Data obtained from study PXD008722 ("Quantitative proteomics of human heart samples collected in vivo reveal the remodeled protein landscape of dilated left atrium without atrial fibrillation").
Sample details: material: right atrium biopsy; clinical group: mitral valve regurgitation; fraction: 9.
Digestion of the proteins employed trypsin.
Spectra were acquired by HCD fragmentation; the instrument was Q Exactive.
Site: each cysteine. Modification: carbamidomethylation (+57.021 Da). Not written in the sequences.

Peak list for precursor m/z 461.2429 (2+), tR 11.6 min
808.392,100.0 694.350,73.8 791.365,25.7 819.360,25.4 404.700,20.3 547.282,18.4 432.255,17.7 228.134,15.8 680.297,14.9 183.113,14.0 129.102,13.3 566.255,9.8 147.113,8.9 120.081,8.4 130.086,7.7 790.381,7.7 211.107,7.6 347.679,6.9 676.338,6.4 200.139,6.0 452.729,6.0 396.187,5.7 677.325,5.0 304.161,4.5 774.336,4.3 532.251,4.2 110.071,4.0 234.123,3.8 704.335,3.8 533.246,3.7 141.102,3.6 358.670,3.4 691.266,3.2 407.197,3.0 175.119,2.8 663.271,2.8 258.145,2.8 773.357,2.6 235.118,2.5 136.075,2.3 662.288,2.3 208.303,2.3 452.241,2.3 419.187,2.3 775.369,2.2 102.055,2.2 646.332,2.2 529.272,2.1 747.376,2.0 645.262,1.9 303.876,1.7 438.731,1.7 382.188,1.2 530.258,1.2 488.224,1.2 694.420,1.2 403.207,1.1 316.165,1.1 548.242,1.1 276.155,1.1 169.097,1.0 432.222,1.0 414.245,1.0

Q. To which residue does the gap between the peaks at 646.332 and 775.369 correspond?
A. The observed gap, 129.037, agrees with the residue mass of glutamate (E), 129.043.

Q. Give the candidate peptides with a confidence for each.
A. INFDREK - 99%

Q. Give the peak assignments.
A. y6 at 808.392; y5 at 694.350; y6-17 at 791.365; y6^2+ at 404.700; y4 at 547.282; y3 at 432.255; b2 at 228.134; y1-18 at 129.102; y1 at 147.113; imm(F) at 120.081; y1-17 at 130.086; y6-18 at 790.381; b2-17 at 211.107; y5^2+ at 347.679; y5-18 at 676.338; a2 at 200.139; parent-17^2+ at 452.729; y6-17^2+ at 396.187; y5-17 at 677.325; internal NFDR at 533.246; y2-18 at 258.145; parent-18^2+ at 452.241; b6 at 775.369; imm(E) at 102.055; b5 at 646.332; y4-18 at 529.272; a6 at 747.376; y4-17 at 530.258; internal FDRE at 548.242; y2 at 276.155; y3-18 at 414.245

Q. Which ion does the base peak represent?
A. The peak at m/z 808.392 is y6: the last 6 residues (NFDREK), charge 1+.